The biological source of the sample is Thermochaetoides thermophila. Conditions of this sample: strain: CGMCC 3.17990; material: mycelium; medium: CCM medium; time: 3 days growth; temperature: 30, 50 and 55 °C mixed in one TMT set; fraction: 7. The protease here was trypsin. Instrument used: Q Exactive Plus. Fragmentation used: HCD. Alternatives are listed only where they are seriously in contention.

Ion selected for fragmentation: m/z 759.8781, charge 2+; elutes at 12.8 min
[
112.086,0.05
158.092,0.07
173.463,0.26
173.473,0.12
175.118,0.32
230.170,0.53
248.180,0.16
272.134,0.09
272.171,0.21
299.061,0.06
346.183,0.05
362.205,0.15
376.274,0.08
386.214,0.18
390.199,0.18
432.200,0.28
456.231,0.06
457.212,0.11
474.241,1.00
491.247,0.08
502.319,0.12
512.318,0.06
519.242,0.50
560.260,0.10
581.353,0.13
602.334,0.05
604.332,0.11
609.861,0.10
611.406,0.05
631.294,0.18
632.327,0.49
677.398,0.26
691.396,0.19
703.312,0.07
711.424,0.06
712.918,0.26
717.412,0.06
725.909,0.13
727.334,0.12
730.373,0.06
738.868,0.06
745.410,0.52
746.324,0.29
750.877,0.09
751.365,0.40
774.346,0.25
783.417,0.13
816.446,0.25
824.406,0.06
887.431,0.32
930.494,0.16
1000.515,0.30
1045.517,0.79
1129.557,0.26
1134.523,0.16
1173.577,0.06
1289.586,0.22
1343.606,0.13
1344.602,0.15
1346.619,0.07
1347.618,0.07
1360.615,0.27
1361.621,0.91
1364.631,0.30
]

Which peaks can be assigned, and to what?
imm. R-NH3 = 112.086; y1-NH3 = 158.092; y1 = 175.118; whole tag = 230.170; y2-NH3 = 272.134; y3 = 346.183; a1 = 362.205; b1 = 390.199; y4-H2O = 456.231; y4-NH3 = 457.212; y4 = 474.241; a2 = 491.247; b2 = 519.242; a3 = 604.332; b3 = 632.327; y6 = 703.312; a4 = 717.412; b4 = 745.410; p-H2O++ = 750.877; p-NH3++ = 751.365; y7 = 774.346; b5 = 816.446; y8 = 887.431; b6 = 930.494; y9 = 1000.515; b7 = 1045.517; y10 = 1129.557; b8 = 1173.577

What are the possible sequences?
[TMT6plex]-C[Carbamidomethyl]EIIANDQGNR
Conf.: 0.99

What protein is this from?
Heat shock protein 70-like protein (CTHT_0007430, G0RYP6, Chaetomium thermophilum), residues 24 to 34.